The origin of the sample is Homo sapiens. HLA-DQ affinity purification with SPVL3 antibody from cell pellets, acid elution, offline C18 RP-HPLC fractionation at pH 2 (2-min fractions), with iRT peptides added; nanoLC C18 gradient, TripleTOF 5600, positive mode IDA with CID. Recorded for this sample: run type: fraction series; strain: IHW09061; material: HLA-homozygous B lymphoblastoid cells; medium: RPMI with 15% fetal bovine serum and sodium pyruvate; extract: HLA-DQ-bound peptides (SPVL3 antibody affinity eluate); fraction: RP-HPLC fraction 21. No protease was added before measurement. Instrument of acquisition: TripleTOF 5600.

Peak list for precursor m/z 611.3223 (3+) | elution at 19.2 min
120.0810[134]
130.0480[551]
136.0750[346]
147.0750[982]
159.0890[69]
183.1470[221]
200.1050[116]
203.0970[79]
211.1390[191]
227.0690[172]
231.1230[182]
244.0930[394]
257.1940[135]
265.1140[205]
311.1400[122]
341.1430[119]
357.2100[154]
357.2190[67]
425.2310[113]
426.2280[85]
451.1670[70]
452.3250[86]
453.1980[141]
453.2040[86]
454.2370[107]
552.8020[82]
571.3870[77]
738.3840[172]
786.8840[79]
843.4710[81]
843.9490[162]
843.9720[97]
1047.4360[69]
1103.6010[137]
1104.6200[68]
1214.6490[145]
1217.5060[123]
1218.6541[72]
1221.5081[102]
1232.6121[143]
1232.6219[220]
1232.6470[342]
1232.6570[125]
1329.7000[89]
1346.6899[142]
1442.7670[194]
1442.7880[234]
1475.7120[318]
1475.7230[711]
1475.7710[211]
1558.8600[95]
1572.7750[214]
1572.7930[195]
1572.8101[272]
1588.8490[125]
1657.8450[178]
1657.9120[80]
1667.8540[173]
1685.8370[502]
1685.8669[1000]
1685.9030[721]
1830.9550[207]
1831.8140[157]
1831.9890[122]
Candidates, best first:
- DQPLLKHWEAQEPIQ | confident
Modifications: none | Elemental formula: C83H126N22O25 | Monoisotopic mass: 1830.9264 Da | Mass error: +10.2 ppm | From protein: HLA class II histocompatibility antigen, DP alpha 1 chain (HLA-DPA1, P20036) | Order taken from the database: D1-Q2, L5-A10
Ion assignments:
m/z 1685.87: b14
m/z 147.08: y1
m/z 1475.72: b12
m/z 130.05: y1-NH3
m/z 244.09: b2
m/z 1572.78: b13
m/z 1667.85: b14-H2O
m/z 227.07: b2-NH3
m/z 738.38: b12 2+
m/z 357.21: y3
m/z 1346.69: b11
m/z 1588.85: y13
m/z 341.14: b3
m/z 200.11: int AQ
m/z 454.24: b4
m/z 1329.70: b11-NH3
m/z 452.33: int PLLK
m/z 426.23: a4
m/z 786.88: b13 2+
m/z 1218.65: b10
m/z 159.09: W immonium